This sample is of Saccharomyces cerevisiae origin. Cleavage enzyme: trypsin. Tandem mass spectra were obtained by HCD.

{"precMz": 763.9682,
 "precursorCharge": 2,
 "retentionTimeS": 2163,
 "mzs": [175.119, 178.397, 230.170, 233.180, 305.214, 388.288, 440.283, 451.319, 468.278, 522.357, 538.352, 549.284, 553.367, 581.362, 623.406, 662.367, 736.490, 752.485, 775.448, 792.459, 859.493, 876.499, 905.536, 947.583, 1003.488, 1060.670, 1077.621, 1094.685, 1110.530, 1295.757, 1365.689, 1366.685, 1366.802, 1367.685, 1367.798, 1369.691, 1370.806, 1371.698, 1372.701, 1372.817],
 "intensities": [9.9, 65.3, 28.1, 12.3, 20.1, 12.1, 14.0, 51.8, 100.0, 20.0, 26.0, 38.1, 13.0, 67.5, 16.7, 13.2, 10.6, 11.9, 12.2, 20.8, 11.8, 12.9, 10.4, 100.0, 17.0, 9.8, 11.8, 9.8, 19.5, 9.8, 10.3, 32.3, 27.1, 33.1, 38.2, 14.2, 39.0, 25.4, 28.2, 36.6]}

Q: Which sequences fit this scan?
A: (+304.21)-EDILTISK(+304.21)
ID confidence: near certain

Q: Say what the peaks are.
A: 305.214 -> intact tag; 451.319 -> y1; 538.352 -> y2; 549.284 -> b2; 662.367 -> b3; 752.485 -> y4; 775.448 -> b4; 876.499 -> b5

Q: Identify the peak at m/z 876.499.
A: m/z 876.499 is due to b5, that is, the first 5 residues (EDILT), charge 1+.

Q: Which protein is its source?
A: Dynein light chain 1, cytoplasmic (DYN2, Q02647), residues 22 to 29.

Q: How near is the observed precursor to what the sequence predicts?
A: We calculate m/z 763.9679, so the error is +0.4 ppm.